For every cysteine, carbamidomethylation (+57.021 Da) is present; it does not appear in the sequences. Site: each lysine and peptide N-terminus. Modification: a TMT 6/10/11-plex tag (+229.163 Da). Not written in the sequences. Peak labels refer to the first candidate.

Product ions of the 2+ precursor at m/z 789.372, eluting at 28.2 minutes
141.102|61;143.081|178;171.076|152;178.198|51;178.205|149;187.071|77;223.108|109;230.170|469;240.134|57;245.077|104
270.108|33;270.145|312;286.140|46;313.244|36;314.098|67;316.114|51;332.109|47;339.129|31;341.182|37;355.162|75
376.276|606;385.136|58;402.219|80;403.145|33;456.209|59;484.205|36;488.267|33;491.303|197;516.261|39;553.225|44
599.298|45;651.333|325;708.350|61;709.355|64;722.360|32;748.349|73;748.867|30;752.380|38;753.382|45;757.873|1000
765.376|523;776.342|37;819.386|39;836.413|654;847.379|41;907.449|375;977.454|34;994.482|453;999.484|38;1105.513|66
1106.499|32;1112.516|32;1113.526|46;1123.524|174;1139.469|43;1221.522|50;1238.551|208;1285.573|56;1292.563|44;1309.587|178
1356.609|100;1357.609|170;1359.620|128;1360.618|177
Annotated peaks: [(376.28, "y(1)+ +K"), (752.38, "y(4)+ +SCE"), (402.22, "b(2)+ +GD"), (516.26, "b(3)+ +N"), (599.30, "b(4)-CH4SO+"), (488.27, "a(3)+"), (230.17, "cleaved tag")]
Proposed peptide: GDNM[Oxidation]YSCEK, 90%
Modifications: oxidation on M4 | Elemental formula: C59[13C]8H106N14[15N]2O23S2 | Calculated mass: 1576.7267 Da | Intensity explained: 15% | Cleavages seen: 4 of 8 | Neutral mass: 1576.729 Da | Order not shown by the fragments: G1-D2, M4-Y5, S6-E8

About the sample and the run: The sample comes from Mus musculus. Digestion was done with trypsin. Data were collected with HCD fragmentation on Orbitrap Fusion Lumos.